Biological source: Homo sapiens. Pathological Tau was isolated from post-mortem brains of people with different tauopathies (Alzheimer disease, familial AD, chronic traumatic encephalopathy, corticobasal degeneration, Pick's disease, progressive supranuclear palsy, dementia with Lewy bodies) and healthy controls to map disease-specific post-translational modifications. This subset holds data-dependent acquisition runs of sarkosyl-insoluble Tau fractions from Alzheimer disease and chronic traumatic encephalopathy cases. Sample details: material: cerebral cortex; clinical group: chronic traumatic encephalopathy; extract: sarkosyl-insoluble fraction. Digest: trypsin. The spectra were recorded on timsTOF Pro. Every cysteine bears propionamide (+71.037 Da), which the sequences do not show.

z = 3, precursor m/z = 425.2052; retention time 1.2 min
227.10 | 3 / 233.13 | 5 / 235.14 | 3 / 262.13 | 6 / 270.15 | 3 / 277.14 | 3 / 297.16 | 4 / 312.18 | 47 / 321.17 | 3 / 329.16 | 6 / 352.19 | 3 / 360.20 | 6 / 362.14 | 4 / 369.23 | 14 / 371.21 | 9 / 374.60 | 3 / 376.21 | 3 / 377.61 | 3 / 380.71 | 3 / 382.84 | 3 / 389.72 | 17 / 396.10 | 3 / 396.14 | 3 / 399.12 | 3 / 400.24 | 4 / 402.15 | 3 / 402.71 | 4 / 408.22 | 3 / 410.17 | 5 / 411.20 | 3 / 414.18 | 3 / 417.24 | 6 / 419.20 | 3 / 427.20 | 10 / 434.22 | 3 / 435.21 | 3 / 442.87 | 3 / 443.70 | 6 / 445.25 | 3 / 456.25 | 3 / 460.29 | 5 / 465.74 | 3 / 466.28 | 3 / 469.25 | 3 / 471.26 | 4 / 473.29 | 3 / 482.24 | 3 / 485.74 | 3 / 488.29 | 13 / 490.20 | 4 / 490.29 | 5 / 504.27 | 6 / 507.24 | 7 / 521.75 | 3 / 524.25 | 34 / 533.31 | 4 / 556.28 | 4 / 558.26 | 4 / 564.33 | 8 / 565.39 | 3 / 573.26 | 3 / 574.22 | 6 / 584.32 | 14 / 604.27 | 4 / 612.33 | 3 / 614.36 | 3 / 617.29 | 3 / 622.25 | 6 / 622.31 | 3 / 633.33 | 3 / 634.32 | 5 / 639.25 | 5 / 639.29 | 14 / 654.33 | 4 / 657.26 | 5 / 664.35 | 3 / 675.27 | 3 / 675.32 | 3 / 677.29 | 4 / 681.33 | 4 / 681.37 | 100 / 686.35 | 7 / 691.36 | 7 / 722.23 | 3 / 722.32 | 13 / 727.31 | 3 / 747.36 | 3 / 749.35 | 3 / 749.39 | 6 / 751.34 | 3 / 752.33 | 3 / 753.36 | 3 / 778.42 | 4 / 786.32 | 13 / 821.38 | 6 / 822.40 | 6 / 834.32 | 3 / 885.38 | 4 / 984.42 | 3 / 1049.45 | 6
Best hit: KPYVM[+15.9949]DPDHR, probability 99%
Elemental formula: C55H84N16O17S | Theoretical neutral mass: 1272.5921 Da | Backbone bonds with an ion: 7 of 9 | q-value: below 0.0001 | Source protein: AP-3 complex subunit beta-2 (AP3B2, Q13367) | Species: Homo sapiens | Neutral mass: 1272.594 Da
Assigned peaks:
312.18: y2
362.14: internal-VM[+15.9949]D
371.21: b3-H2O
410.17: y3-NH3
419.20: precursor-H2O^3
427.20: y3
460.29: a4
471.26: b4-NH3
488.29: b4
507.24: y4-NH3
524.25: y4
573.26: y9^2
622.25: y5-NH3
639.29: y5
686.35: b6-CH4SO
722.32: y6-CH4SO
786.32: y6
885.38: y7